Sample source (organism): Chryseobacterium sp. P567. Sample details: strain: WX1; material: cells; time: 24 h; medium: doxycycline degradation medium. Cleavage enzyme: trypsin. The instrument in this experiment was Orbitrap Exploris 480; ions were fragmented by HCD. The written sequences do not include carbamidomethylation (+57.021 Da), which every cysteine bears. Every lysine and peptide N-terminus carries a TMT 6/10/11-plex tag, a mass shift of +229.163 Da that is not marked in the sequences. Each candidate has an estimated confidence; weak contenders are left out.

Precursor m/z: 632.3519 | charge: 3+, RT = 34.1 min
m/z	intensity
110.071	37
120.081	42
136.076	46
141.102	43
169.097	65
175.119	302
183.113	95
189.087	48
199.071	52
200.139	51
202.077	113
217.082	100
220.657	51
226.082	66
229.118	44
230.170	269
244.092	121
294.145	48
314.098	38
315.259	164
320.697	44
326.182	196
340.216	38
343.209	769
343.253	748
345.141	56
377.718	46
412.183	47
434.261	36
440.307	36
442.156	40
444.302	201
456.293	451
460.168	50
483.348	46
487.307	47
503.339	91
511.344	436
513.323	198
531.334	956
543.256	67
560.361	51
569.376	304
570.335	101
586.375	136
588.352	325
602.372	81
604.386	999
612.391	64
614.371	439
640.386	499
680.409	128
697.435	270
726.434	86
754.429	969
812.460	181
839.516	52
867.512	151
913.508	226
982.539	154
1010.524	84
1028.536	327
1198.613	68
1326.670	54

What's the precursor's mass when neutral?
1894.034 Da, where the mass equals 3 times (m/z − 1.00728).

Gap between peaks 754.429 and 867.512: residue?
The difference is 113.083, which corresponds to leucine or isoleucine (L/I), residue mass 113.084.

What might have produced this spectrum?
- LPAENIDTDQIIPAR | 0.99

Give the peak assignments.
b(5): 754.429
y(3): 343.209
b(1): 343.253
b(4): 640.386
y(4): 456.293
b(3): 511.344
y(9): 1028.536
y(5): 569.376
y(1): 175.119
y(6): 697.435
tag ion: 230.170
y(8): 913.508
y(3)-NH3: 326.182
y(7): 812.460
a(1): 315.259
b(7): 982.539
b(6): 867.512
y(6)-NH3: 680.409
int EN: 244.092
int DT: 217.082
a(5): 726.434
y(9)-H2O: 1010.524
b(9): 1198.613
int EN-H2O: 226.082
int PA: 169.097
a(4): 612.391
int TDQ: 345.141
b(10): 1326.670
a(6): 839.516
int DT-H2O: 199.071
int DTDQ: 460.168
int DT-CO: 189.087
int PAEN: 412.183
a(3): 483.348
int ID: 229.118
int PA-CO: 141.102
b(2): 440.307

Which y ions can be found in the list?
y1, y3, y4, y5, y6, y7, y8 and y9.

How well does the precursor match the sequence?
With a calculated m/z of 632.3527, the error comes to -1.3 ppm.

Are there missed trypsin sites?
No, none.